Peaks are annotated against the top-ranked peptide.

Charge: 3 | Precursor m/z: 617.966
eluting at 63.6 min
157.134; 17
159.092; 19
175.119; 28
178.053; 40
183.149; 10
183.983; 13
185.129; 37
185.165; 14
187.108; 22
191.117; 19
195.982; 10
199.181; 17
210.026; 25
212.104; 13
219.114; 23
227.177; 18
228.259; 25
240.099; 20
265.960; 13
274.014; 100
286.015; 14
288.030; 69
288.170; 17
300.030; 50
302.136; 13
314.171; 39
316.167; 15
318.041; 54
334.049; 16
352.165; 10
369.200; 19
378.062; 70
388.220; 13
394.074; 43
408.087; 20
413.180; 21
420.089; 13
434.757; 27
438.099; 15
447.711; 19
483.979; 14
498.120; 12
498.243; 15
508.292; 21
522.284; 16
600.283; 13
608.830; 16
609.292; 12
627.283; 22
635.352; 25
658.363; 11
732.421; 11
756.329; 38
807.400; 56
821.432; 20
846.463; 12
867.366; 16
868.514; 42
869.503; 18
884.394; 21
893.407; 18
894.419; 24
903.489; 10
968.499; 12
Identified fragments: 175.119 y1 +R, 369.200 y3 +GH, 498.243 y4 +E, 627.283 y5 +E, 756.329 y6 +E, 884.394 y7 +Q, 635.352 b6, 821.432 b7 +W, 968.499 b8 +F, 867.366 y7-NH3, 185.165 a2, 159.092 Imm-W
Peptide call: LVDHVAWFQEEEGHR
Match probability: 99%
Modifications: none
Theoretical neutral mass: 1850.8700 Da
Matched intensity: 16%
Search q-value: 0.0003
Protein: Alpha-tocopherol transfer protein-like (LOC112467888, A0A6J1RC42)
Location: 257-271
Neutral mass: 1850.876 Da
Order not shown by the fragments: L1-A6, G13-H14
Likely interfering peptide: RAFFPLNGPSK [z=2] - 388.220 y4, 522.284 b4, 732.421 b6, 846.463 b7, 903.489 b8

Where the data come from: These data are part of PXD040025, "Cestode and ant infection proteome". The material is from Temnothorax nylanderi. Digestion enzyme: trypsin. Spectra were recorded on Q Exactive HF using HCD fragmentation.